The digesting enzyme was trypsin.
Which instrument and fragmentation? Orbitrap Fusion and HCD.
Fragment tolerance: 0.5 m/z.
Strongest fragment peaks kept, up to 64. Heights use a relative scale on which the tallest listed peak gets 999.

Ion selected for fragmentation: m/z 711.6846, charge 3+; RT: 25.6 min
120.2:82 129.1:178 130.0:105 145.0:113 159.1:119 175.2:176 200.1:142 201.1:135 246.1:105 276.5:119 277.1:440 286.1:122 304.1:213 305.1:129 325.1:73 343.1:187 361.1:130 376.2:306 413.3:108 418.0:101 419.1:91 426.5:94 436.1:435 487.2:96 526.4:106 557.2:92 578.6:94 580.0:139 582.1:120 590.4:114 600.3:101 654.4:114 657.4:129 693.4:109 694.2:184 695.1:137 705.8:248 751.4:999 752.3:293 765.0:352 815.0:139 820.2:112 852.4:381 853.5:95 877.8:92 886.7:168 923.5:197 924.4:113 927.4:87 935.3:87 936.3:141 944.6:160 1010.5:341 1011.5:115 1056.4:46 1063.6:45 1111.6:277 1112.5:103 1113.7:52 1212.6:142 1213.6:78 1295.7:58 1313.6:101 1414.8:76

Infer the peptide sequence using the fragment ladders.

With m/z 711.6846 and charge 3+, the precursor has a neutral mass of 2132.032 Da.

y ladder (C-terminus first), start = water + proton (19.018):
y1 175.2: +156.2 = R
y3 413.3: +238.1 = possibly H + T (order not shown)
y4 526.4: +113.1 = L/I
y5 654.4: +128.0 = K/Q
y6 751.4: +97.0 = P
y7 852.4: +101.0 = T
y8 923.5: +71.1 = A
y9 1010.5: +87.0 = S
y10 1111.6: +101.1 = T
y11 1212.6: +101.0 = T
y12 1313.6: +101.0 = T
y13 1414.8: +101.2 = T
Last y ion to whole peptide (MH+): 718.2 = an open gap

The b ladder begins at 1.007 (a proton) and is read from the N-terminus:
b2 145.0: +144.0 = possibly G + S (order not shown)
b3 246.1: +101.1 = T
b4 361.1: +115.0 = D
b5 418.0: +56.9 = G
b? 820.2: +402.2 = an open gap

Given the precursor mass, the b ion at 418.0 and the y ion at 1414.8 break bonds that are 301.2 apart: possibly D + W (order not shown)

What the steps support is <144.0>TDG<301.2>TTTTSATP(K/Q)L<238.1>R; they leave the rest open. L = Leu or Ile.

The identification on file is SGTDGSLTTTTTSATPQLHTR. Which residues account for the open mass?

SG accounts for the 144.0 gap (calc. 144.053).
SLT accounts for the 301.2 gap (calc. 301.164).
HT accounts for the 238.1 gap (calc. 238.107).
Calculated mass 2132.035 Da; observed 2132.032 Da.

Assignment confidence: confident
Labelled peaks:
145.0	b2+
175.2	y1+
246.1	b3+
343.1	b4-H2O+
361.1	b4+
376.2	y6++
413.3	y3+
418.0	b5+
487.2	b6-H2O+
526.4	y4+
600.3	b7-H2O+
654.4	y5+
657.4	y12++
705.8	parent-H2O+++
751.4	y6+
752.3	y6+ isotope
815.0	y15++
820.2	b9+
852.4	y7+
853.5	y7+ isotope
923.5	y8+
924.4	y8+ isotope
944.6	y18++
1010.5	y9+
1011.5	y9+ isotope
1111.6	y10+
1112.5	y10+ isotope
1212.6	y11+
1213.6	y11+ isotope
1295.7	y12-H2O+
1313.6	y12+
1414.8	y13+